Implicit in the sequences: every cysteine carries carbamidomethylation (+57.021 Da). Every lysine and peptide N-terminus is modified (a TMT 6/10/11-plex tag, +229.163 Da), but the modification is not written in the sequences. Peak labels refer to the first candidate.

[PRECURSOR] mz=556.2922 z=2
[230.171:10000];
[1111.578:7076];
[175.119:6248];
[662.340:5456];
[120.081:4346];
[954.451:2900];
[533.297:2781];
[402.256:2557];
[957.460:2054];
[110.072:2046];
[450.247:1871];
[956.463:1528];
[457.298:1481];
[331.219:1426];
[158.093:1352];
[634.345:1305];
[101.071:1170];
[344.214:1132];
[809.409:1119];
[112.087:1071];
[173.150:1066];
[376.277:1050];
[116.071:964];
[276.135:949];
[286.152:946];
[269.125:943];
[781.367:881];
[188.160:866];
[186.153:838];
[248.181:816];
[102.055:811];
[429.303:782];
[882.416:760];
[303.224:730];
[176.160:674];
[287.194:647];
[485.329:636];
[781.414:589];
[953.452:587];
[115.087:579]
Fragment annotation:
mz,ion
175.119,y1
450.247,y3
781.367,y6
331.219,b1
402.256,b2
533.297,b3
662.340,b4
809.409,b5
158.093,y1-NH3
286.152,y2-NH3
303.224,a1
634.345,a4
781.414,a5
1111.578,p
101.071,immonium Q
102.055,immonium E
112.087,immonium R-NH3
120.081,immonium F
230.171,intact tag
Candidates, best first:
#1 TAMEFQR (confidence 98%)
PTMs: only the fixed ones
Monoisotopic mass: 1110.5695 Da
Mass error: +0.3 ppm
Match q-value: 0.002
Protein match: SWI/SNF-related matrix-associated actin-dependent regulator of chromatin subfamily A member 1 (SMARCA1, P28370)
Position in protein: 996-1002
Order not fixed by the main ion series: none

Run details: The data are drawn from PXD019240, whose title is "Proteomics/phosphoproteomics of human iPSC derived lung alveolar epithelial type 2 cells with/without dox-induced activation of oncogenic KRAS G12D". The analysed material came from Homo sapiens. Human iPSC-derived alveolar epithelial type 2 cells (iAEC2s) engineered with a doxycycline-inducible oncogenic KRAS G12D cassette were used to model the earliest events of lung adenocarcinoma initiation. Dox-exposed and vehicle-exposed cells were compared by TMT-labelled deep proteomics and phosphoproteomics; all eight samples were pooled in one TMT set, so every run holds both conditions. Conditions of this sample: strain: iPSC line with NKX2-1 GFP and SFTPC tdTomato reporters; material: iPSC-derived alveolar epithelial type 2 cells; genotype: doxycycline-inducible KRAS G12D in AAVS1; extract: whole proteome; tmt mix: doxycycline vs vehicle. Digestion was done with trypsin. Data acquired on Q Exactive HF-X. Peaks come from MaxQuant's processed lists, in which most multiply charged fragments are given as 1+.